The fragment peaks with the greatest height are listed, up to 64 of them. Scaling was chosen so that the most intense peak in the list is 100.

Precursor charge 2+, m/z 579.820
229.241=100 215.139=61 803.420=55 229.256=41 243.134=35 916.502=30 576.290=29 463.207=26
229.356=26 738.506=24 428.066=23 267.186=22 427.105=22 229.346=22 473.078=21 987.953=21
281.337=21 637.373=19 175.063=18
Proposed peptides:
1) ELINLIQC(cam)R, probability 99%
PTMs: carbamidomethylation on C8; Calculated monoisotopic mass: 1157.6227 Da; Share of listed intensity explained: 38%; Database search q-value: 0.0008; From protein: Protein TASOR (TASOR, Q9UK61); Position in protein: 683-691; Organism: Homo sapiens; Neutral mass: 1157.625 Da; Residues the ladder does not order: E1-L2, N4-L5, Q7-R9
Matched peaks: 215.139 -> a2 | 803.420 -> y6 | 243.134 -> b2 | 916.502 -> y7 | 576.290 -> y4 | 463.207 -> y3

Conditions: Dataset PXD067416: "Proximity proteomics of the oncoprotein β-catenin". The material is from Homo sapiens. Sample details: strain: HEK293T; material: cells, streptavidin pull-down of biotinylated proteins; treatment: biotin; dose: 500 µM biotin; time: 0.5 h biotin labelling; medium: DMEM with 10% fetal bovine serum. Protein cleavage by trypsin. Acquired on LTQ Orbitrap Velos with HCD.